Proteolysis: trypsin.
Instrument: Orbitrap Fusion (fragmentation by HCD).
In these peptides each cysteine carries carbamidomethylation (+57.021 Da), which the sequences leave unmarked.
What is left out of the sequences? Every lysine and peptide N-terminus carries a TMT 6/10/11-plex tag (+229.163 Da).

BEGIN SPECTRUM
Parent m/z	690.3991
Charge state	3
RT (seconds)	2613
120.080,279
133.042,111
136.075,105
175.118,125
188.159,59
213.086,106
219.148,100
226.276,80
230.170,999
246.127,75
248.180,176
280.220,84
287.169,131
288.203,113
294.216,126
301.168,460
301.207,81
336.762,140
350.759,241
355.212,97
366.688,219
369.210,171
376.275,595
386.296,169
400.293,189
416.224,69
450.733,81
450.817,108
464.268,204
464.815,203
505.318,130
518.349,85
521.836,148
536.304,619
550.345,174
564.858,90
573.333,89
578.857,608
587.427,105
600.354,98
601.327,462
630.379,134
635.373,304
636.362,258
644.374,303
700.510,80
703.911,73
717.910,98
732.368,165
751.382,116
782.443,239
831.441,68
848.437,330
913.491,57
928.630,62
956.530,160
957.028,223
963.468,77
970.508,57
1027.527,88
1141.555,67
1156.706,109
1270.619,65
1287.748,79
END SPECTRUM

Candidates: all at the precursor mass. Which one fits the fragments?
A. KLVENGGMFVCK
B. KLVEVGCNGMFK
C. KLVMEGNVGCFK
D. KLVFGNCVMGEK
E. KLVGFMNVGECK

Candidate A. Counting the matched b and y ions gives 20 for A, 10 for B, 7 for C, 8 for D and 8 for E.

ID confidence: 0.99
Annotation:
230.170,whole tag
536.304,y(2)
578.857,b(7)++
376.275,y(1)
635.373,y(3)
644.374,b(8)++
120.080,imm. F
350.759,b(2)++
782.443,y(4)
464.815,b(4)++
400.293,b(3)++
550.345,b(6)++
521.836,b(5)++
294.216,b(1)++
133.042,imm. C(cam)
1156.706,b(7)
587.427,b(1)
717.910,b(9)++
1027.527,y(7)
700.510,b(2)
1287.748,b(8)
1270.619,y(9)
970.508,y(6)